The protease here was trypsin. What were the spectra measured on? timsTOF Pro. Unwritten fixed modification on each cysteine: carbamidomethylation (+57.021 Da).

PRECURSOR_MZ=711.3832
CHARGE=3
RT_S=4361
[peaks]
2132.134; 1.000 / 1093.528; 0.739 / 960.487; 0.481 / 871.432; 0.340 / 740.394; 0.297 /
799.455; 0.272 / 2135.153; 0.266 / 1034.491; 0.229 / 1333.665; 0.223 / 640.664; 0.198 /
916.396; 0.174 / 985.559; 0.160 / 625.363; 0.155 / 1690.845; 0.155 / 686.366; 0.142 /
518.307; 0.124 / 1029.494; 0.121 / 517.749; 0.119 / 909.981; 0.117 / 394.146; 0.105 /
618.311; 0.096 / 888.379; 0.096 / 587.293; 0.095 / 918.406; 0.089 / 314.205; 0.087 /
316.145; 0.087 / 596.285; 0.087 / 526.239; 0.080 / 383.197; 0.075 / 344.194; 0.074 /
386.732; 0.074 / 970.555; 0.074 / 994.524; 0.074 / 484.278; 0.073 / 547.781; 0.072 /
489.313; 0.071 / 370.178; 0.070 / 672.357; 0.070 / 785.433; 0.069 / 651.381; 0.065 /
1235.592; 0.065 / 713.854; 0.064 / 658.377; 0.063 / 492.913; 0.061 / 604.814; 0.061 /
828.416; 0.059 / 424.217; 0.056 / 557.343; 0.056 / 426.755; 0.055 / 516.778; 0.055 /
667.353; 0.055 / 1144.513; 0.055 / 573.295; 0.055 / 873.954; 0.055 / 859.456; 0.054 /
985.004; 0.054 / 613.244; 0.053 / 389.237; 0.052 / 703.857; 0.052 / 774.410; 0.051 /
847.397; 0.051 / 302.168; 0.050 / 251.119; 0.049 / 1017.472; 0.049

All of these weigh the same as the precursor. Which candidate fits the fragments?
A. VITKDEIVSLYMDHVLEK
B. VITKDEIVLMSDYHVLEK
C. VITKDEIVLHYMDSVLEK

VITKDEIVSLYMDHVLEK, listed as A.

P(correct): 99%
Identified fragments:
  314.205 b3
  389.237 y3
  484.278 b9-H2O²⁺
  517.749 y8²⁺
  625.363 y5
  640.664 y16³⁺
  658.377 a6
  667.353 y11²⁺
  686.366 b6
  740.394 y6
  799.455 b7
  871.432 y7
  960.487 y16²⁺
  985.004 b17-NH3²⁺
  985.559 b9
  1017.472 y8-NH3
  1034.491 y8
  1333.665 y11
  1690.845 y14